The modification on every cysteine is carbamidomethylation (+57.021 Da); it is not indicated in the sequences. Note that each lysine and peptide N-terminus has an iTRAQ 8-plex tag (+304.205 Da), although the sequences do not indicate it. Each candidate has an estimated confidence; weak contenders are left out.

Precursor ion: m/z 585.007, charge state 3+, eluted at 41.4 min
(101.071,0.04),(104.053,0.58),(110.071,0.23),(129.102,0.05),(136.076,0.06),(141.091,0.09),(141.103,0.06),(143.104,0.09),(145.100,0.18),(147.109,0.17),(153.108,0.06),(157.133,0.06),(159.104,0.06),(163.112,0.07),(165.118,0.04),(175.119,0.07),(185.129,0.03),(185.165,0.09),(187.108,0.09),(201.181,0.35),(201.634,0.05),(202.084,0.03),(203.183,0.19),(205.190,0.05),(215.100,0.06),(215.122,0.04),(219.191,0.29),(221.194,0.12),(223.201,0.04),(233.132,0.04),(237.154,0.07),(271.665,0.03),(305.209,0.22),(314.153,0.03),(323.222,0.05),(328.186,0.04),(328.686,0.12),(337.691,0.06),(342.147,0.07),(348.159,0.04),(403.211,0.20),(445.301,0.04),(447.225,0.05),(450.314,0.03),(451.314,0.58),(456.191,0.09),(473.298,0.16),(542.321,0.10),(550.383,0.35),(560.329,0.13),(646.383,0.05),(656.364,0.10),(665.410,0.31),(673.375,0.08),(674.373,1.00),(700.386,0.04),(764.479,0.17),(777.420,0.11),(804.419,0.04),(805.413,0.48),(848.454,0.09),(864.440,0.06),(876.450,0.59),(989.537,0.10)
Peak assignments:
- 104.05: imm(M)
- 157.13: internal-AI-28
- 185.13: internal-AI
- 187.11: internal-VD-28
- 215.10: internal-VD
- 305.21: intact tag
- 328.19: internal-IVD
- 445.30: a2
- 451.31: y1
- 473.30: b2
- 542.32: b3-18
- 550.38: y2
- 560.33: b3
- 646.38: a4
- 656.36: b4-18
- 665.41: y3
- 674.37: b4
- 764.48: y4
- 777.42: a5
- 805.41: b5
- 848.45: a6
- 876.45: b6
- 989.54: b7
Putative IDs:
- PASNMAIVDVK, 99%
Mods: only the fixed ones
Molecular formula: C63[13C]14H133N19[15N]2O22S
Theoretical neutral mass: 1752.0065 Da
Intensity explained: 60%
Backbone bonds with an ion: 9 of 10
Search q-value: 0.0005
Residues whose order the peaks leave open: P1-A2

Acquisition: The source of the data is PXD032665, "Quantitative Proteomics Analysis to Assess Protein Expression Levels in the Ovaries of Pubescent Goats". Sampled organism(s): Capra hircus. Sample conditions: strain: Anhui white goat; material: ovary; itraq mix: prepubertal and pubertal ovaries. Enzymatic digestion was performed using trypsin. The instrument used was Q Exactive HF.